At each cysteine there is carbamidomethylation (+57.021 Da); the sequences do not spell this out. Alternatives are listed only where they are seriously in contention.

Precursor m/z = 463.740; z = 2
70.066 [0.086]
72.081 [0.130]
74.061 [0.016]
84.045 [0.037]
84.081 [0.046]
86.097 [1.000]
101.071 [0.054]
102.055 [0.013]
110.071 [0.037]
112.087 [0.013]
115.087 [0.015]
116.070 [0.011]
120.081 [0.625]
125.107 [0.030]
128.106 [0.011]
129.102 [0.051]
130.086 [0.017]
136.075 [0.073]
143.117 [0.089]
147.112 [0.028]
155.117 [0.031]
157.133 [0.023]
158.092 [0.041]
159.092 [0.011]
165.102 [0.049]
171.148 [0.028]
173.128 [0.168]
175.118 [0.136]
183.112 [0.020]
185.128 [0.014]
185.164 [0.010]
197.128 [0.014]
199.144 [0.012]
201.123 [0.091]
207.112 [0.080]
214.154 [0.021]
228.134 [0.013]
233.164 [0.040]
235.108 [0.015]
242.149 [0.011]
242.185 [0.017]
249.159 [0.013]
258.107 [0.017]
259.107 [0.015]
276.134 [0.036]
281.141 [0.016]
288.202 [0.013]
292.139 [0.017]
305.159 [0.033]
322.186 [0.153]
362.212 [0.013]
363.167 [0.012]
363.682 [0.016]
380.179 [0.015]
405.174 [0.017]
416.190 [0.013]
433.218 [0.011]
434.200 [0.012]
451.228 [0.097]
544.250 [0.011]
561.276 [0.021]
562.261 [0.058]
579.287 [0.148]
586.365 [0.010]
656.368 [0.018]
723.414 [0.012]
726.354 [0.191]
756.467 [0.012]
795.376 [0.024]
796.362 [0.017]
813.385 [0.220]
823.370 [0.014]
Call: LSFQEFR
ID confidence: high
Monoisotopic mass: 925.4658 Da; Cleavages seen: 6 of 6; Species: Phaeodactylum tricornutum; Neutral mass: 925.465 Da
Identified fragments: 84.05 imm E-H2O | 86.10 imm L/I | 101.07 imm Q | 102.06 imm E | 112.09 imm R-NH3 | 120.08 imm F | 158.09 y1-NH3 | 173.13 a2 | 175.12 y1 | 183.11 b2-H2O | 201.12 b2 | 207.11 int. SF-CO | 235.11 int. SF | 258.11 int. QE | 276.13 int. FQ | 281.14 y4-H2O²⁺ | 305.16 y2-NH3 | 322.19 y2 | 363.17 int. SFQ | 363.68 y5²⁺ | 405.17 int. FQE | 433.22 y3-H2O | 434.20 y3-NH3 | 451.23 y3 | 561.28 y4-H2O | 562.26 y4-NH3 | 579.29 y4 | 726.35 y5 | 795.38 y6-H2O | 796.36 y6-NH3 | 813.39 y6

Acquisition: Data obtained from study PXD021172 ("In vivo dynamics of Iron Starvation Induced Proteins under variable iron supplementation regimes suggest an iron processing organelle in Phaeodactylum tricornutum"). The sample was sourced from Phaeodactylum tricornutum. Sample details: material: cells. The digest was prepared with trypsin. The spectra were recorded on Q Exactive Plus.